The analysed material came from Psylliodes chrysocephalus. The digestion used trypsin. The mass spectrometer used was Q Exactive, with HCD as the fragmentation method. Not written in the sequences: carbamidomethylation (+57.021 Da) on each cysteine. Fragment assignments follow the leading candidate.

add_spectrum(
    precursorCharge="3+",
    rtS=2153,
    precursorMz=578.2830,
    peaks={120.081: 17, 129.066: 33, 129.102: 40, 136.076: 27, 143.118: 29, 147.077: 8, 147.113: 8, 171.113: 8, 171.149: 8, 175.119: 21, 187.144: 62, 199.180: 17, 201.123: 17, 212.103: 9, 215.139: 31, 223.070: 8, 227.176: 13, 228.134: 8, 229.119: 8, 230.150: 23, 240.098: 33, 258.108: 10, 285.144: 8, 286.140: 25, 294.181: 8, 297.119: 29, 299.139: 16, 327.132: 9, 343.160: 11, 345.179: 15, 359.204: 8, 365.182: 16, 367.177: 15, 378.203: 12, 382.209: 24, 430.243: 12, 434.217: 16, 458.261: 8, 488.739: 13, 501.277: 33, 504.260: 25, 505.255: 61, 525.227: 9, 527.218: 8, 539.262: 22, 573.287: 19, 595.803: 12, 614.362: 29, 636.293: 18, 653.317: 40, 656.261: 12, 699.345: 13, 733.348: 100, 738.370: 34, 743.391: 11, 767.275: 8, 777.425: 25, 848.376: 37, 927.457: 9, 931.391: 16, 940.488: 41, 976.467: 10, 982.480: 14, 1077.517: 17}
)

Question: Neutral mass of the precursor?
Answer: First m/z − 1.00728, then × 3: 1731.827 Da.

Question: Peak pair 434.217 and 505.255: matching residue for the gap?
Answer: The gap comes to 71.038. The residue that fits is alanine (A), residue mass 71.037.

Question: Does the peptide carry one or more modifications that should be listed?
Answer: No modifications to list.

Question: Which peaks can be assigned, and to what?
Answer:
y1+: 175.119
y3+: 434.217
y4+: 505.255
y5+: 636.293
y6+: 733.348
y6++: 367.177
y7+: 848.376
y8+: 976.467
y8++: 488.739
y9+: 1077.517
y9++: 539.262
y10++: 595.803
y11++: 653.317
y13++: 738.370
b2+: 258.108
b2-H2O+: 240.098
b3-H2O+: 297.119
b5-H2O+: 525.227
b9-H2O+: 982.480
internal GID: 286.140
internal TKD: 345.179
internal DITK: 458.261

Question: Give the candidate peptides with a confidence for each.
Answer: EQGIDITKDPMAMQR (prob. 99%)

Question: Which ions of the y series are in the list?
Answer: y1, y3, y4, y5, y6, y7, y8, y9, y10, y11 and y13.

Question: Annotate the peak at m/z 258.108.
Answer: m/z 258.108, ion b2+, the first 2 residues (EQ), charge 1+.